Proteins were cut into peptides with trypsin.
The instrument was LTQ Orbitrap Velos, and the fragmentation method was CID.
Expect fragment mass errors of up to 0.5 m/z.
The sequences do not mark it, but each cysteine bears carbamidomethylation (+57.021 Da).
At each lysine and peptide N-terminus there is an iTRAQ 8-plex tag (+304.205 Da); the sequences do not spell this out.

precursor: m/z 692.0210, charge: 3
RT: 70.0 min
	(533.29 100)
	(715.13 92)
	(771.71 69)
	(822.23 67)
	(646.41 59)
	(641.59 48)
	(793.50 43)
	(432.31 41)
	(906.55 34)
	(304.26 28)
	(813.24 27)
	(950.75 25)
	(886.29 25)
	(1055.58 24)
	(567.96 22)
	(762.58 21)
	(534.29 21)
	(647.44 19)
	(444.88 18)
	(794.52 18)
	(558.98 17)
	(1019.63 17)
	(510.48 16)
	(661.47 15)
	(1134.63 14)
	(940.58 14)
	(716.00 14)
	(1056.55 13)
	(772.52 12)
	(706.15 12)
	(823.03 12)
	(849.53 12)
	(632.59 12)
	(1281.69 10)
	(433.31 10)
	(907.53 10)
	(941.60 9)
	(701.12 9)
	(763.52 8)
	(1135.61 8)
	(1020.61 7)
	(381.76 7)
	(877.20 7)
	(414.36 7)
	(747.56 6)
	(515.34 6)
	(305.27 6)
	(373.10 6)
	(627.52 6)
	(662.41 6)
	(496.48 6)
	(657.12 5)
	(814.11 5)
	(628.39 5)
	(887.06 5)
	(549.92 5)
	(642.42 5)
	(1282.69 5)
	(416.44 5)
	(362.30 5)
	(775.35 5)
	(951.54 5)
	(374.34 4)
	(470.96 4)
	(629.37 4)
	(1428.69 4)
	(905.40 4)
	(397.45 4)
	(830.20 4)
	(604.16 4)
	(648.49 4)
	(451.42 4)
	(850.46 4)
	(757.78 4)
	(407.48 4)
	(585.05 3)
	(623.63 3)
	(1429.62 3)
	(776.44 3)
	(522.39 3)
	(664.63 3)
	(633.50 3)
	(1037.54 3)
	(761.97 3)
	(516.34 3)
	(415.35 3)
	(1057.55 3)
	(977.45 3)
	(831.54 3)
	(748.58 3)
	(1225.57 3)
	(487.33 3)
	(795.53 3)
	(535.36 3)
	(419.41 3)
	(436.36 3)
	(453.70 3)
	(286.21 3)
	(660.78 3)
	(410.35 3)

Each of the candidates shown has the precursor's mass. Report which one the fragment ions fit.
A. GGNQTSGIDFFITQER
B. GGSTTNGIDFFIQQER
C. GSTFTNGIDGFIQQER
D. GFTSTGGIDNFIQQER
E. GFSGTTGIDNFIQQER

Answer: A (GGNQTSGIDFFITQER).

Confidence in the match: 0.99
Fragment matches:
286.21,y2-H2O
304.26,y2
362.30,b1
414.36,y3-H2O
419.41,b2
432.31,y3
433.31,y3+i
510.48,b8(2+)
533.29,y4 or b3
558.98,b9-H2O(2+)
567.96,b9(2+)
585.05,y9(2+)
632.59,b10-H2O(2+)
641.59,b10(2+)
646.41,y5
647.44,y5+i
661.47,b4
662.41,b4+i
706.15,b11-H2O(2+)
715.13,b11(2+)
771.71,y13(2+) or b12(2+)
793.50,y6
794.52,y6+i
813.24,b13-H2O(2+)
822.23,b13(2+)
831.54,b6-H2O
849.53,b6
850.46,b6+i
886.29,b14(2+)
906.55,b7
907.53,b7+i
940.58,y7
941.60,y7+i
950.75,b15(2+)
1019.63,b8
1020.61,b8+i
1037.54,y8-H2O
1055.58,y8
1056.55,y8+i
1134.63,b9
1135.61,b9+i
1281.69,b10
1282.69,b10+i
1428.69,b11
1429.62,b11+i